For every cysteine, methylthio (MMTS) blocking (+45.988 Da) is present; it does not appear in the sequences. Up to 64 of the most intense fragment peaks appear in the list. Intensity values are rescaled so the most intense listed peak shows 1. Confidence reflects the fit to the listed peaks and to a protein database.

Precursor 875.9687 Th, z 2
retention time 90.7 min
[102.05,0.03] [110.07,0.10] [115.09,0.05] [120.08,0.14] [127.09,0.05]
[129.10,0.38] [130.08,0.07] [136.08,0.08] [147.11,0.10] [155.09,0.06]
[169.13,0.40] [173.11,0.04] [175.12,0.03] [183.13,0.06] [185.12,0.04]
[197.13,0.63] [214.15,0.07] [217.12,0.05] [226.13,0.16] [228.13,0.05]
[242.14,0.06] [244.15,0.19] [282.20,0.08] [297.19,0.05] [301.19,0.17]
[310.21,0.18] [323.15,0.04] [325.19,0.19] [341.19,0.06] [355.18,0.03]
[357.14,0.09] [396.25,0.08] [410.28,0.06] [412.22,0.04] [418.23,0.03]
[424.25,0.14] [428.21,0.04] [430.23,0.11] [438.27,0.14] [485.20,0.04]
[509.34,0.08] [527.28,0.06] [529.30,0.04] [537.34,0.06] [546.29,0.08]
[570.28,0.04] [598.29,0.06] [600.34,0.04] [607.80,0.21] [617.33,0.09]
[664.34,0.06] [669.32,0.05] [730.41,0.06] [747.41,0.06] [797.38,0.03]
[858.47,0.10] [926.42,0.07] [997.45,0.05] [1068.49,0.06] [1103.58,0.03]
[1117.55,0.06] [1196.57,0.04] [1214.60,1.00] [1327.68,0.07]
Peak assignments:
418.23,y4
546.29,y6 +GA
617.33,y7 +A
730.41,y8 +L
858.47,y10 +GA
1117.55,y13 +GSD
1214.60,y14 +P
607.80,y14++
1327.68,y15 +I
664.34,y15++
228.13,b3 +AGV
325.19,b4 +P
424.25,b5 +V
537.34,b6 +I
129.10,y1-H2O
297.19,a4
509.34,a6
310.21,PVI internal
485.20,PGSDGA internal
Proposed peptide: AGVPVIPGSDGALAGAEAAK (99%)
PTMs: none
Intensity explained: 42%
Backbone bonds with an ion: 10 of 19
Stretches of unproven order: A1-V3, G8-D10, G11-A12, G15-A16, E17-K20

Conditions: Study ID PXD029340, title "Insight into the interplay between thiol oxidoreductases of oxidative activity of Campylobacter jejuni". organism=Campylobacter jejuni subsp. jejuni 81116. The sample: strain: 81116; genome: CP000814; material: cells; extract: periplasmic proteins (osmotic shock, TCA precipitation); medium: BHI with 5% fetal bovine serum; time: 16-18 h; setting: microaerobic, 37 °C. The enzyme used for digestion was trypsin. Measurements were performed with Q Exactive as the instrument.